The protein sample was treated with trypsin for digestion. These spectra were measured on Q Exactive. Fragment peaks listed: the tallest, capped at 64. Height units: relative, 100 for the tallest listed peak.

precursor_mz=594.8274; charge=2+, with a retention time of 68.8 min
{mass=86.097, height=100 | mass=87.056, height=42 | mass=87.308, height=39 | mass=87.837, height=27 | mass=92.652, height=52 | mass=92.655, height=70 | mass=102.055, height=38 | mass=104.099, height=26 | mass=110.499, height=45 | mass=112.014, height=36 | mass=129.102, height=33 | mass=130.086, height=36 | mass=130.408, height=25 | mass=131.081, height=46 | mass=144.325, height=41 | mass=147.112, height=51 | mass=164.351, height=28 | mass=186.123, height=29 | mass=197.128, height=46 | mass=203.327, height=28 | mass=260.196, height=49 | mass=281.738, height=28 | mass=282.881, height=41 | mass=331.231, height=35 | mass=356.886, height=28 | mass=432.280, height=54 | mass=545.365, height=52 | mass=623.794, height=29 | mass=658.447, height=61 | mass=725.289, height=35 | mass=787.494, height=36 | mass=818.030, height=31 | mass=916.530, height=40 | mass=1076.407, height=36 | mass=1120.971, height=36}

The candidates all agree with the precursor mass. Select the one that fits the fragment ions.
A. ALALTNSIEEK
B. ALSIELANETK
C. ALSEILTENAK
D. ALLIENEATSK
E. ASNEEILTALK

(E)
Matched b and y ion counts: 1 for A, 1 for B, 1 for C, 1 for D and 8 for E.

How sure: very high
Labelled peaks: [(86.10, "imm(L/I)"), (87.06, "imm(N)"), (102.06, "imm(E)"), (129.10, "y1-H2O"), (130.09, "y1-NH3"), (131.08, "a2"), (147.11, "y1"), (260.20, "y2"), (331.23, "y3"), (432.28, "y4"), (545.37, "y5"), (658.45, "y6"), (787.49, "y7"), (916.53, "y8")]